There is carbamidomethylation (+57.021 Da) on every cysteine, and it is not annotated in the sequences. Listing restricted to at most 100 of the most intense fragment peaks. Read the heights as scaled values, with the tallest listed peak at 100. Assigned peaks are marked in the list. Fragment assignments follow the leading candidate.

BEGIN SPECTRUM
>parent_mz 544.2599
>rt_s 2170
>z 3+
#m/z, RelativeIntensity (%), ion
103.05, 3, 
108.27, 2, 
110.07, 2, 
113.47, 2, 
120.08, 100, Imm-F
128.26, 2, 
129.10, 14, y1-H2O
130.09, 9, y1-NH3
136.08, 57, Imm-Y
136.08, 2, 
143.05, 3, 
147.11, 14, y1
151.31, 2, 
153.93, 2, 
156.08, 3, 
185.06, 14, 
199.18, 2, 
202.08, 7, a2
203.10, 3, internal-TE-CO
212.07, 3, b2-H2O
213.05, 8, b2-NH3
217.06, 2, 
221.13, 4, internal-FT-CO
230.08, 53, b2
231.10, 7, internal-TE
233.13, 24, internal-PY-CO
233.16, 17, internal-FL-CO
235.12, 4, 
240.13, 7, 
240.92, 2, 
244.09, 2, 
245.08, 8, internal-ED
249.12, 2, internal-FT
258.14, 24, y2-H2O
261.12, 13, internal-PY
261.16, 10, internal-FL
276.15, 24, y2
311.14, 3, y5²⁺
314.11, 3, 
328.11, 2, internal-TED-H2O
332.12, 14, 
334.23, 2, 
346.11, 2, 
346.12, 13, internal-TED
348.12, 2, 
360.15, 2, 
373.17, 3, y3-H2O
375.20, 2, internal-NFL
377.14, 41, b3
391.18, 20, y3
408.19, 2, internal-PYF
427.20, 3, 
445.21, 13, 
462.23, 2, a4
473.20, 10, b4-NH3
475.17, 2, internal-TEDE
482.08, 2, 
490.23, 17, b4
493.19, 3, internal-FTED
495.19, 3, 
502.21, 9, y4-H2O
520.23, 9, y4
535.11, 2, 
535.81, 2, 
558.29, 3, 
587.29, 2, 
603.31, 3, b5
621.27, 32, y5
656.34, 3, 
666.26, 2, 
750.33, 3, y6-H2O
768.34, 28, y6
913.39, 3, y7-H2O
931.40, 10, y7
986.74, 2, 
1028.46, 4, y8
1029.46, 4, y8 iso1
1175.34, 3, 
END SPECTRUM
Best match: N[Deamidated]NFLLPYFTEDEK
Confidence: about even, 60%
Close rivals: NN[Deamidated]FLLPYFTEDEK (about even, 40%)

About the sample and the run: The sample originates from Homo sapiens. Sample conditions: method: PRM, Q Exactive, gel band 75-150 kDa; material: recombinant human full-length alpha-Klotho protein (control). The protease here was trypsin. Peptide fragmentation: HCD.